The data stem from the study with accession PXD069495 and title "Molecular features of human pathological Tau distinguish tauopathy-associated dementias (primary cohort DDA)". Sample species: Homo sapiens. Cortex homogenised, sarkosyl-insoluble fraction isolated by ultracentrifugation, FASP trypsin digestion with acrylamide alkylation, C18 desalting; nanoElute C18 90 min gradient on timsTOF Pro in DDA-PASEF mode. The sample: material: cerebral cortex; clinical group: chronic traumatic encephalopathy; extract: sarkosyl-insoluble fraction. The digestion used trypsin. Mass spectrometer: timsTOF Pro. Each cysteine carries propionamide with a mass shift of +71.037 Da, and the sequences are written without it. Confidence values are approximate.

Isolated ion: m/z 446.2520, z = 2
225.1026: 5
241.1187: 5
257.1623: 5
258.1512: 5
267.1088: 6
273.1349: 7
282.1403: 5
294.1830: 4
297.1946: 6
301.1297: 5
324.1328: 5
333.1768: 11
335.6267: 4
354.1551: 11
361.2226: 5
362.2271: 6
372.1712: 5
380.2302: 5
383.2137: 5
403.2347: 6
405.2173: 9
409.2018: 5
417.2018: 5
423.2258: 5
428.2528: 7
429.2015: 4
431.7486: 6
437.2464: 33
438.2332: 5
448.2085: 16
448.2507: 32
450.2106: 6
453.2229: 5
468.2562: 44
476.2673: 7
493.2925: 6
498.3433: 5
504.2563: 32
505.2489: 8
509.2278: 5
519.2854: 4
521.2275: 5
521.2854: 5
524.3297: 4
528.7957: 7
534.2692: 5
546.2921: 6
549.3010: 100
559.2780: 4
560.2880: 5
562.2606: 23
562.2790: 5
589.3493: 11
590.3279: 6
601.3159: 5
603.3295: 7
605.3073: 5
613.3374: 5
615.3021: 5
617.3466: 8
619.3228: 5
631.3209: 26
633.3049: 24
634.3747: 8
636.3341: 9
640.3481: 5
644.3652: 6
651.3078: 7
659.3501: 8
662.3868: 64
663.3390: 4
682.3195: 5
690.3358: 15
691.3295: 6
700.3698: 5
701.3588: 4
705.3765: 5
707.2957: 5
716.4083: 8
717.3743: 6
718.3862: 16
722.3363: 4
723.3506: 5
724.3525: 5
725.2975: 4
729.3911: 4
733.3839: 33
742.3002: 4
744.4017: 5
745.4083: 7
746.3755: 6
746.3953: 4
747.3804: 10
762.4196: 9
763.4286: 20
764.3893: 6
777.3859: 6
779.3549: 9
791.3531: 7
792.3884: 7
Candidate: QTLTSSVR (99%)
Modifications: none
Molecular formula: C36H66N12O14
Theoretical neutral mass: 890.4821 Da
Intensity explained: 29%
Cleavages seen: 6 of 7
Species: Homo sapiens
Observed mass: 890.489 Da
Termini: one end was not made by the enzyme
Residues the ladder does not order: S6-V7
Assigned peaks: 257.1623 -> y2-NH3; 361.2226 -> y3; 437.2464 -> parent-H2O²⁺; 448.2507 -> y4; 549.3010 -> y5; 644.3652 -> y6-H2O; 662.3868 -> y6; 717.3743 -> b7; 745.4083 -> y7-H2O; 746.3953 -> y7-NH3; 763.4286 -> y7